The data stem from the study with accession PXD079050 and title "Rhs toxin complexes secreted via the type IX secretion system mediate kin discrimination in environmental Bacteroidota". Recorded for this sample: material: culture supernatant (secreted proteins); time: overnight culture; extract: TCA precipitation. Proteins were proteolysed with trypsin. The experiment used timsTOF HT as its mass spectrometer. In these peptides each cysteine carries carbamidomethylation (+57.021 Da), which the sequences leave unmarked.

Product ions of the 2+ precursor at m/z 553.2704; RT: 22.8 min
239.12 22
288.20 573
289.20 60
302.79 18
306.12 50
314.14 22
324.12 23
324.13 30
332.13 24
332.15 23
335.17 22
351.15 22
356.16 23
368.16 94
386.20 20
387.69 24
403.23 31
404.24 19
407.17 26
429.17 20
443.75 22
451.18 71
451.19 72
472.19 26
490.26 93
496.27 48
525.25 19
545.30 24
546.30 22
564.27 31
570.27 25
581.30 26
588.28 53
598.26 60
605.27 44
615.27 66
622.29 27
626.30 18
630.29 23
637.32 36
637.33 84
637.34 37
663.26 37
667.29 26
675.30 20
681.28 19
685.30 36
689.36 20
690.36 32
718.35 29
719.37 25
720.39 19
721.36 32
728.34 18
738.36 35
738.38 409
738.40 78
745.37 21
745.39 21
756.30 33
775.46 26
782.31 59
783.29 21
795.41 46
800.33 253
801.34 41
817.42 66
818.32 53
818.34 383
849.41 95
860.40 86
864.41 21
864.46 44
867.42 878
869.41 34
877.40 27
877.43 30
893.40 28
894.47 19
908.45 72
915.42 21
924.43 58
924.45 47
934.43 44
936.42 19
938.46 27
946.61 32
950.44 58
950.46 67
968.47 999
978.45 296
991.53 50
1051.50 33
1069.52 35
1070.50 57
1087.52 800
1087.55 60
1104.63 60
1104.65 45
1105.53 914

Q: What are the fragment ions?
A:
- 239.12: b2
- 288.20: y2
- 332.15: internal-TET
- 368.16: b3
- 386.20: y3-NH3
- 403.23: y3
- 451.18: internal-TFSD
- 451.19: b4-H2O
- 490.26: y4
- 598.26: b5-H2O
- 637.33: y5
- 685.30: b6-H2O
- 721.36: y6-NH3
- 738.38: y6
- 800.33: b7-H2O
- 818.34: b7
- 849.41: y7-H2O
- 867.42: y7
- 950.46: y8-H2O
- 968.47: y8
- 1105.53: p

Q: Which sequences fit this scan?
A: HTETFSDIR
Estimated confidence: very high, 99%

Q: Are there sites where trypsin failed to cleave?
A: None present.